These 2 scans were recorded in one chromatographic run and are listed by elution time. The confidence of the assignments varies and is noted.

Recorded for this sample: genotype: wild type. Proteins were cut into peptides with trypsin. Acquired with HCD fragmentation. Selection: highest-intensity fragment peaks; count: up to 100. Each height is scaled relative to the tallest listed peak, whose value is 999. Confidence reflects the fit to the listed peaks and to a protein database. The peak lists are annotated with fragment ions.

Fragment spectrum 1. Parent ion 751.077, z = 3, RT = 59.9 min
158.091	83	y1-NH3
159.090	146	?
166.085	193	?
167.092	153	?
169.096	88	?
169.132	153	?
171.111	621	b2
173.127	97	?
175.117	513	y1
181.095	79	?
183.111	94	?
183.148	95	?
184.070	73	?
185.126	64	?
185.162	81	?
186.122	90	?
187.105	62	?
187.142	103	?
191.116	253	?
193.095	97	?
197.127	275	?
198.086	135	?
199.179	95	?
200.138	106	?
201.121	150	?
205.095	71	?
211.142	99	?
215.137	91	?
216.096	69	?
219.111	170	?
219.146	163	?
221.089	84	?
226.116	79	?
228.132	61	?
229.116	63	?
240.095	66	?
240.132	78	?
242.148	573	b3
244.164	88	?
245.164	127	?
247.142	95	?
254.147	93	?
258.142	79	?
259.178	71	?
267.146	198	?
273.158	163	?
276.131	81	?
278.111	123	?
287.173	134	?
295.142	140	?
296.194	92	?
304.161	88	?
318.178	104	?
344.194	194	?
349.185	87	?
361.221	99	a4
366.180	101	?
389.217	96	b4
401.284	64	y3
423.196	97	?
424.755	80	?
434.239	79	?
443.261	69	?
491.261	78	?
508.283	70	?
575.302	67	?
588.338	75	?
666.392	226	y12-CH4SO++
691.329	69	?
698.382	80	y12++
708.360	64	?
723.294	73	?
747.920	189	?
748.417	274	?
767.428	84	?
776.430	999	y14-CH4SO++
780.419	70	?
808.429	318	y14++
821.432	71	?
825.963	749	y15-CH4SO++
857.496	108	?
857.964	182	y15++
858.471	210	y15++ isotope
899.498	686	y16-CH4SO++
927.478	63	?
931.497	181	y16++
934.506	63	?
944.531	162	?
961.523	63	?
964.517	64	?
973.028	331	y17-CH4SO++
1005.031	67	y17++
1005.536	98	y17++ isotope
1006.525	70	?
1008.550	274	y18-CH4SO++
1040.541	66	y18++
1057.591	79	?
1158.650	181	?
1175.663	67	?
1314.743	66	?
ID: GLAFFVGYGVTLSM(+15.99)AYRLLR picked at isotope +1 [strong, 90%]
Monoisotopic mass: 2249.2031 Da; Explained intensity: 44%; Residues the ladder does not order: G1-L2, G7-Y8, G9-R17

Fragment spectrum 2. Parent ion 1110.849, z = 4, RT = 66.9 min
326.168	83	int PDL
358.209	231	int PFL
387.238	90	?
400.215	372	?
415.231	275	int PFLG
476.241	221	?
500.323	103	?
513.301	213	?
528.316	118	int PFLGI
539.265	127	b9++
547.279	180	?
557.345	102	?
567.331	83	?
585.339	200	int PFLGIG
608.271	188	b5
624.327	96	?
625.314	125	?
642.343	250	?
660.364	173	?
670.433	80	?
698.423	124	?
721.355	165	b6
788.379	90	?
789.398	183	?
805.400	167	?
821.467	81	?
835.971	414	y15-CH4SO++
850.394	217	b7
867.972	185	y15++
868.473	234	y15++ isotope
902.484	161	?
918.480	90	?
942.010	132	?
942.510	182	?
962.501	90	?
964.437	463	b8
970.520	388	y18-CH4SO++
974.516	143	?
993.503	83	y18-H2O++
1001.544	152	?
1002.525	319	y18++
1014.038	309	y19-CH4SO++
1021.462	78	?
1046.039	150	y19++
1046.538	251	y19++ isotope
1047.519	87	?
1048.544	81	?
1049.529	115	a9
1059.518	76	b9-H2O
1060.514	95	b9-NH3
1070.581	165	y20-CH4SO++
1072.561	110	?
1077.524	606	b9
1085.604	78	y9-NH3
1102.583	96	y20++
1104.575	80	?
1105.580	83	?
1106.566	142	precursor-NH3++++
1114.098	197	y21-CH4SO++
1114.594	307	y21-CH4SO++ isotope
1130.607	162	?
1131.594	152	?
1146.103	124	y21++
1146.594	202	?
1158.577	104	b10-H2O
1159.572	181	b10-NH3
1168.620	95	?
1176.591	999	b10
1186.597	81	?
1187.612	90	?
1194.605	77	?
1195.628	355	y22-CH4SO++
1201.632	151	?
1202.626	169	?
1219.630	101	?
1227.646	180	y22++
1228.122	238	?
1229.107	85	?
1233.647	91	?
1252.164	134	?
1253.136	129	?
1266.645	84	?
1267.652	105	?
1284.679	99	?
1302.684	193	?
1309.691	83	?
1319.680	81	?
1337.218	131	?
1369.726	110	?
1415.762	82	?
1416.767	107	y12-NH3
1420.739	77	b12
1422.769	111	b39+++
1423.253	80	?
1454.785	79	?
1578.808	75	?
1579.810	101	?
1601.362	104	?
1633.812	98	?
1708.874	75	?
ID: AH(+57.02)LNDLENIVPFLGIGLLYSLSGPDLSTALM(+15.99)HFRIFVGAR [very weak, 20%] / (+57.02)-AHLNDLENIVPFLGIGLLYSLSGPDLSTALM(+15.99)HFRIFVGAR [very weak, 5%]
The peaks do not settle the modification site.